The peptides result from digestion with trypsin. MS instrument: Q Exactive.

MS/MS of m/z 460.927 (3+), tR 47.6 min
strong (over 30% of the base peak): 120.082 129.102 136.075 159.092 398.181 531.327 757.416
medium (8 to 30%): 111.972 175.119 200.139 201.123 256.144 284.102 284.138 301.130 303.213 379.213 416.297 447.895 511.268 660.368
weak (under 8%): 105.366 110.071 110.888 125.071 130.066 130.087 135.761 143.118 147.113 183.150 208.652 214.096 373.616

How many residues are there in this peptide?
11 residues long.

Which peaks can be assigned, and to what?
y(1) = 175.119 | y(2) = 303.213 | y(3) = 416.297 | y(3)(2+) = 208.652 | y(4) = 531.327 | y(5) = 660.368 | y(6) = 757.416 | y(6)(2+) = 379.213 | b(4) = 511.268 | y(3)-17(2+) = 200.139 | a(2) = 183.150 | int PW-28 = 256.144 | int PW = 284.138 | int WN = 301.130 | int PWN = 398.181 | imm(W) = 159.092

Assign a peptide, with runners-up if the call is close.
LPWNIPEDLKR
ID confidence: 99%
Could also be: nothing close